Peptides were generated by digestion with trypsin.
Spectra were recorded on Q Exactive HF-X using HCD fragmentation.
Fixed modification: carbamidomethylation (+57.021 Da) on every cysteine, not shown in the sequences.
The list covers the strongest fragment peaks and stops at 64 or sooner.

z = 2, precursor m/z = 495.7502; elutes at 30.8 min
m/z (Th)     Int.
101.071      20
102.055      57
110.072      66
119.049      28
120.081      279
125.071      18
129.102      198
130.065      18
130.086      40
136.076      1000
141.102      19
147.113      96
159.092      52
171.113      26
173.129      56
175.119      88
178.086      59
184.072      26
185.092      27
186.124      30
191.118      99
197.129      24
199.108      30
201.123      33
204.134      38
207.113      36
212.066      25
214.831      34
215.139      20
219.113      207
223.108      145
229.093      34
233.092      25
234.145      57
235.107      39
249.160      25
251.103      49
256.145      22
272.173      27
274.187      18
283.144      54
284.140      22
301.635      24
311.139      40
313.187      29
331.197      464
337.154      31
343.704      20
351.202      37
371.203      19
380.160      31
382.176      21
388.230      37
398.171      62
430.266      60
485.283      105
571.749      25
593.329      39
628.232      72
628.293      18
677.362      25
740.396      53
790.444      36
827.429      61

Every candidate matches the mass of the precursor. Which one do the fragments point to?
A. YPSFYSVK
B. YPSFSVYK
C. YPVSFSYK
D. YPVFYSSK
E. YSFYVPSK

YSFYVPSK, candidate E. b and y ions matched: 2 for A, 2 for B, 2 for C, 3 for D and 9 for E.

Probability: 99%
Peak assignments: y1 147.113; y2 234.145; y3 331.197; y4 430.266; y5 593.329; y6 740.396; y7 827.429; b2 251.103; b3 398.171; y1-H2O 129.102; y1-NH3 130.086; y3-H2O 313.187; b2-H2O 233.092; b3-H2O 380.160; a2 223.108; int. PS 185.092; int. VP 197.129; int. SF-CO 207.113; int. SF 235.107; int. FY-CO 283.144; int. FY 311.139; immonium F 120.081; immonium Y 136.076